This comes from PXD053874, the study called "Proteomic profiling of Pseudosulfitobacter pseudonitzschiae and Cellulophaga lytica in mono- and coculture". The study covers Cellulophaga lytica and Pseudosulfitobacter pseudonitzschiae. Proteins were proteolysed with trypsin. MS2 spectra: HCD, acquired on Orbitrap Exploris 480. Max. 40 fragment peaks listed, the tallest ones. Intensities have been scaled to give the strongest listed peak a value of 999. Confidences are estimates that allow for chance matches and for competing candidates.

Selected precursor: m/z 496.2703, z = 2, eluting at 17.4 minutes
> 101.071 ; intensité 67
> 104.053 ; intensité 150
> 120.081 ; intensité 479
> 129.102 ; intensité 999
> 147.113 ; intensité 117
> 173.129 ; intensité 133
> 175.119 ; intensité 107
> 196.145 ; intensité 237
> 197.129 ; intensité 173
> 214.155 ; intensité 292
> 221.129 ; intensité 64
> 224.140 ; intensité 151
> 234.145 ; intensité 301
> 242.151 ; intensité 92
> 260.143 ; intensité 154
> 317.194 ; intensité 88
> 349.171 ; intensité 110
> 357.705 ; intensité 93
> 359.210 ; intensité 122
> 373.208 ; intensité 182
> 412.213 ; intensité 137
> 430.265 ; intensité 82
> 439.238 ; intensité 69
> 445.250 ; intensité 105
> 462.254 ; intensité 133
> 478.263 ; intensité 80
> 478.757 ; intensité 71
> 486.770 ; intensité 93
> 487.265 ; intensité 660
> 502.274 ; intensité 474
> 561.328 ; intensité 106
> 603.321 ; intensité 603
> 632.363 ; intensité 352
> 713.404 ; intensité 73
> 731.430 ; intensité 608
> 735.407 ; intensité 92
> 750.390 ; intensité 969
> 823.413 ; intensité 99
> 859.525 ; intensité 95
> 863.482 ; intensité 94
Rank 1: QLFTGQAAR
Confidence: high, 99%
Could also be: nothing close
Mods: none
Elemental formula: C43H70N14O13
Mass error: +1.4 ppm
Share of listed intensity explained: 46%
From protein: Peptidoglycan glycosyltransferase (Celly_1413, F0RHX6)
Location: 138-146
Observed mass: 990.526 Da
Order not fixed by the main ion series: none
Fragment annotation: 750.390 -> y_7, 487.265 -> parent-H2O++, 603.321 -> y_6, 120.081 -> imm(F), 502.274 -> y_5, 214.155 -> a_2, 224.140 -> b_2-H2O, 175.119 -> y_1, 445.250 -> y_4, 863.482 -> y_8, 242.151 -> b_2, 317.194 -> y_3, 101.071 -> a_1
Another precursor seems to contribute: MKVAVLDSK (2+), giving 147.113 -> y_1, 234.145 -> y_2, 260.143 -> b_2, 349.171 -> y_3, 359.210 -> b_3, 462.254 -> y_4, 561.328 -> y_5, 632.363 -> y_6, 731.430 -> y_7, 859.525 -> y_8